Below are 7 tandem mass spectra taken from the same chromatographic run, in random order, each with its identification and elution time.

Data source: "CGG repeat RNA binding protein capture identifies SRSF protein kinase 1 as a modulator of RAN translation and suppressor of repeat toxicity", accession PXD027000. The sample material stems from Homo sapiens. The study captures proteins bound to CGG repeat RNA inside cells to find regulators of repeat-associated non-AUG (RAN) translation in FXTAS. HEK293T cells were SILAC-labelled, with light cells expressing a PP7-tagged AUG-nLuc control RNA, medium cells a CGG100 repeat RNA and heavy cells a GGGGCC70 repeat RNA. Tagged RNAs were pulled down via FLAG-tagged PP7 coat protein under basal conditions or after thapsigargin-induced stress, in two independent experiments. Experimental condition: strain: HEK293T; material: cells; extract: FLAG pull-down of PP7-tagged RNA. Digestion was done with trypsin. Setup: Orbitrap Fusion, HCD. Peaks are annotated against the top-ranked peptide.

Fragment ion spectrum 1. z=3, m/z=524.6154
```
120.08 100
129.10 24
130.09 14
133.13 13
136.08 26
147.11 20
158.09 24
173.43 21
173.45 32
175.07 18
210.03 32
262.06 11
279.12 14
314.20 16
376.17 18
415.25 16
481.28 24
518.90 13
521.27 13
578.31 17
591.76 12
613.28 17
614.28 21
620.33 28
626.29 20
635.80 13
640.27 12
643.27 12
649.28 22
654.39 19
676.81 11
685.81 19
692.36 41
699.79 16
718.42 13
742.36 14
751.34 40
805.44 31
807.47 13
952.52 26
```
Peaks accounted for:
y2 314.20
y3 415.25
y4 578.31
y5 692.36
y6 805.44
y7 952.52
b4 521.27
b5 620.33
y1-H2O 133.13
F immonium 120.08
Y immonium 136.08
Proposed sequence: SK(+4)DWVFLNYTYK(+4)
Conf.: very strong, 99%
Alternative assignments: none
RT (min): 117.4

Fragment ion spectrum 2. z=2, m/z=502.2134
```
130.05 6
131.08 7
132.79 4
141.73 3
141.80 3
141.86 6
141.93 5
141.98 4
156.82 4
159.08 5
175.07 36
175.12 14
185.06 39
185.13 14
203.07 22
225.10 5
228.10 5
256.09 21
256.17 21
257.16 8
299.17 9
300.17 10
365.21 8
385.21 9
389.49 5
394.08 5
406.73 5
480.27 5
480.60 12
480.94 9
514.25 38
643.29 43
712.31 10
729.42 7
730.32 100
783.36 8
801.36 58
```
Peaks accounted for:
y1 185.13
y2 256.17
y3 385.21
y4 514.25
y5 643.29
y6 730.32
y7 801.36
b2 203.07
y6-H2O 712.31
y7-H2O 783.36
b2-H2O 185.06
b3-H2O 256.09
a2 175.07
internal-SA-CO 131.08
internal-SA 159.08
Proposed sequence: DSASEEEAR(+10)
Conf.: very strong, 99%
Alternative assignments: none
RT (min): 36.3

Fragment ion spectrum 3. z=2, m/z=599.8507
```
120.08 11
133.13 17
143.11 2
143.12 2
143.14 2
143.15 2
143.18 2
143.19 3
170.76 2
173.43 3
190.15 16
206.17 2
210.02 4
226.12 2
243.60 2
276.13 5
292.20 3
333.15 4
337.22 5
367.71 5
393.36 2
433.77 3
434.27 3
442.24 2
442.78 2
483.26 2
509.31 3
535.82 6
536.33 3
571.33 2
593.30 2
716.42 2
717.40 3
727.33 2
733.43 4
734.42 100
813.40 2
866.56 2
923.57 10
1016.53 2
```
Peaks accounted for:
y5 509.31
y7 734.42
y7^2+ 367.71
y8 866.56
y8^2+ 433.77
y9 923.57
y10^2+ 535.82
y11^2+ 571.33
b3 276.13
b4 333.15
y4-H2O 434.27
y7-H2O 716.42
y7-NH3 717.40
internal-GK(+4) 190.15
internal-PQ 226.12
internal-FGK(+4) 337.22
internal-PQGTV 483.26
F immonium 120.08
Proposed sequence: GAFGK(+4)PQGTVAR(+6)
Conf.: very strong, 99%
Alternative assignments: none
RT (min): 52.5

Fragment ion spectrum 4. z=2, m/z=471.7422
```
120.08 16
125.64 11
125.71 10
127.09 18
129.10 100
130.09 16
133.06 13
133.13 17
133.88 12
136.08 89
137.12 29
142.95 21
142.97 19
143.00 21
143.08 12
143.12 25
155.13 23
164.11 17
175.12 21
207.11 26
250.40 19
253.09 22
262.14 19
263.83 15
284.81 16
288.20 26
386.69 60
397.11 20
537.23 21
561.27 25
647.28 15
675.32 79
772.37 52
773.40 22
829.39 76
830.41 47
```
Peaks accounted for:
y1 155.13
y4 561.27
y5 675.32
y6 772.37
y6^2+ 386.69
y7 829.39
y1-H2O 137.12
a2 143.12
Y immonium 136.08
Proposed sequence: LGPNDQYK(+8)
Conf.: very strong, 99%
Alternative assignments: none
RT (min): 55.7

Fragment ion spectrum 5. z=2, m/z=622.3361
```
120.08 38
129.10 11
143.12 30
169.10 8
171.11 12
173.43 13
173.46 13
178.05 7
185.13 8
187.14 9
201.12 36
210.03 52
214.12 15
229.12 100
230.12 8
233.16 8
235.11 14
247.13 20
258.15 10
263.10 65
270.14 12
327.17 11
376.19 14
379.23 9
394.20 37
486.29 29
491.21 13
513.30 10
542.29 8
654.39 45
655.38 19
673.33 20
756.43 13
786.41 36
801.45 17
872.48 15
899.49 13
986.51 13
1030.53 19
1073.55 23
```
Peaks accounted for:
y4 513.30
y5 673.33
y6 786.41
y7 899.49
y8 986.51
y9 1073.55
b2 171.11
b3 258.15
b4-H2O 327.17
a2 143.12
F immonium 120.08
Proposed sequence: GLSSLLC(cam)NFTK(+4)
Conf.: very strong, 99%
Alternative assignments: none
RT (min): 136.8

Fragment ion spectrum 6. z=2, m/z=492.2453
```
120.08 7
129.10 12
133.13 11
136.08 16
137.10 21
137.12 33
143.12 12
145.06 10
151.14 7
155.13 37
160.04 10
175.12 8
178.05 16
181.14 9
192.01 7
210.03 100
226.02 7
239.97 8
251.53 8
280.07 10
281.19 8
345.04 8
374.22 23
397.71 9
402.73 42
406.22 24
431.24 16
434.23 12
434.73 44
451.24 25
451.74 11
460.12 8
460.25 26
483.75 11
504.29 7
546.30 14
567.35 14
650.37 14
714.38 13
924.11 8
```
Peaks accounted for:
y1 155.13
y3 431.24
y4 567.35
y5 714.38
y6^2+ 406.22
y7^2+ 434.73
y1-H2O 137.12
y6-CH4SO^2+ 374.22
y6-NH3^2+ 397.71
y7-CH4SO^2+ 402.73
a2 145.06
prec-CH4SO^2+ 460.25
F immonium 120.08
Proposed sequence: DGPM(ox)K(+8)FEK(+8)
Conf.: very strong, 99%
Alternative assignments: none
RT (min): 44.4

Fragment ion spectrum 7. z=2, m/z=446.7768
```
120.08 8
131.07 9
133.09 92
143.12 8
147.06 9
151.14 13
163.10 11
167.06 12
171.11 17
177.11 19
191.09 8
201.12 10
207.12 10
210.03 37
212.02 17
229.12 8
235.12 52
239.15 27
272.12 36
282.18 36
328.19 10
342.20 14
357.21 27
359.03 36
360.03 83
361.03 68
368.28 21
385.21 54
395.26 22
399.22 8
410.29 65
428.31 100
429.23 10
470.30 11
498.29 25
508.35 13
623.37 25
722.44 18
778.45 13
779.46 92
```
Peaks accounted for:
y1 151.14
y2 282.18
y3 395.26
y4 508.35
y5 623.37
y6 722.44
y7 779.46
b2 171.11
b4 385.21
b5 498.29
a2 143.12
a4 357.21
a5 470.30
internal-GVD 272.12
internal-VDL 328.19
internal-DLI 342.20
Proposed sequence: IGVDLIMK(+4)
Conf.: very strong, 99%
Alternative assignments: none
RT (min): 114.8